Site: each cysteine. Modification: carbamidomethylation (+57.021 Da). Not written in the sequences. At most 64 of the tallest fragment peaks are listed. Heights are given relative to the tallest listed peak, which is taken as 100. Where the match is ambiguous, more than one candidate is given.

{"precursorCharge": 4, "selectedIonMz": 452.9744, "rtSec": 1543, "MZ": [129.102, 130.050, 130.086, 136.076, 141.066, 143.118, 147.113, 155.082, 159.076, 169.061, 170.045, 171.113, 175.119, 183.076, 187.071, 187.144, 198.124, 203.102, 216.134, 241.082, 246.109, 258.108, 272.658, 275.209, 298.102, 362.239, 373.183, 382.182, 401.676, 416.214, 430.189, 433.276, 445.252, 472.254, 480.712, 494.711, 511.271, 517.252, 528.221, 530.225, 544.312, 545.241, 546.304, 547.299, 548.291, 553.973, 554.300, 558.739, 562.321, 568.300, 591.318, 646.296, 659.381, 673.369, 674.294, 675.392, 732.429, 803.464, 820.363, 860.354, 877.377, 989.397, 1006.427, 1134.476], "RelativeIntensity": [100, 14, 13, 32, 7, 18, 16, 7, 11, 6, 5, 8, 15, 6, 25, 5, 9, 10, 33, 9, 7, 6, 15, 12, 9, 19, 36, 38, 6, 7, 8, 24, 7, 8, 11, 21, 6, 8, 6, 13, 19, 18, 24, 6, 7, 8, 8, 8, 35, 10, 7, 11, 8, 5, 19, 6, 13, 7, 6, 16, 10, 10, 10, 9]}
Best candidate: QNRYEEGEAGIEASKK
Match probability: 99%
Mods: none | Elemental formula: C75H121N23O29 | Precursor error: -0.9 ppm | Intensity explained: 70% | Bonds covered: 10 of 15 | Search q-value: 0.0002 | From protein: Glutamate mutase epsilon subunit (glmE, Q73KI2) | Protein positions: 101-116 | Neutral mass: 1807.868 Da
Fragment assignments:
  129.102 y1-H2O
  382.182 b3-NH3
  562.321 y5
  216.134 internal SK
  136.076 Imm-Y
  187.071 internal EG
  433.276 y4
  494.711 b8-H2O^2
  544.312 y5-H2O
  362.239 y3
  674.294 b5-NH3
  545.241 b4-NH3
  143.118 internal GI-CO
  860.354 b7-NH3
  147.113 y1
  272.658 y5-H2O^2
  732.429 y7
  130.086 y1-NH3
  530.225 b9-H2O^2
  275.209 y2
  159.076 internal AS
  877.377 b7
  989.397 b8-NH3
  1006.427 b8
  1134.476 b10
  198.124 internal SK-H2O
  558.739 b10-H2O^2
  430.189 b7-H2O^2
  171.113 internal GI
  141.066 internal AS-H2O
  803.464 y8
  416.214 internal EASK
  675.392 y6
  169.061 internal EG-H2O
  401.676 b6-H2O^2
  258.108 internal GEA
  820.363 b6

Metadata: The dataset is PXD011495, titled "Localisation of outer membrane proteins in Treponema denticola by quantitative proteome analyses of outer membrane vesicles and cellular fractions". Origin (species): Treponema denticola ATCC 35405. Sample conditions: strain: ATCC 35405. The proteins underwent trypsin digestion. Measurements were performed with Q Exactive as the instrument.